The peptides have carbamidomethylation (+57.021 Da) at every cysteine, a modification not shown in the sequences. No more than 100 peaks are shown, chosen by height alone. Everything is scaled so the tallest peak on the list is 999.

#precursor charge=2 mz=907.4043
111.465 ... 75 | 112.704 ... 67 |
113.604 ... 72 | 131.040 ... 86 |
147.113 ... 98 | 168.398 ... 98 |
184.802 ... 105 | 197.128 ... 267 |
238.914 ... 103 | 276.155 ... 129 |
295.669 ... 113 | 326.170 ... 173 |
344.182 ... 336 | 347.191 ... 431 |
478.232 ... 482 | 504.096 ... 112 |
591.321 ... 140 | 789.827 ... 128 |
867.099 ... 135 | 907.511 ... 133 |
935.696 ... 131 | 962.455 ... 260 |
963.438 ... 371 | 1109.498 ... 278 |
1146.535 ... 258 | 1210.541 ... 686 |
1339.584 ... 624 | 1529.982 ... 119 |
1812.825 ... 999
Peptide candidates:
* LTEMETM(ox)QS(fo)QLMAEK, fairly high
Mods: oxidation on M7 and formylation on S9
Monoisotopic mass: 1812.7944 Da
Precursor mass error: -0.2 ppm
Source protein: Myosin-9 (Myh9, Q8VDD5)
Protein positions: 868-882
Taxon: Mus musculus
Measured neutral mass: 1812.794 Da
Order taken from the database: L1-E3, Q8-Q10
Matched peaks: y(1) (147.113); b(2)-H2O (197.128); y(2) (276.155); b(3)-H2O (326.170); b(3) (344.182); y(3) (347.191); y(4) (478.232); y(5) (591.321); y(8) (962.455); y(9) (1109.498); y(10) (1210.541); y(11) (1339.584)

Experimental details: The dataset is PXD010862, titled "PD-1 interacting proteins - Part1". In terms of species, the sample is from Mus musculus. Sample details: material: CD4+ effector T cells; extract: Strep-Tactin affinity purification of PD-1 complexes. Digestion enzyme: trypsin. These spectra were measured on Orbitrap Fusion Lumos. Peaks come from MaxQuant's processed lists, in which most multiply charged fragments are given as 1+.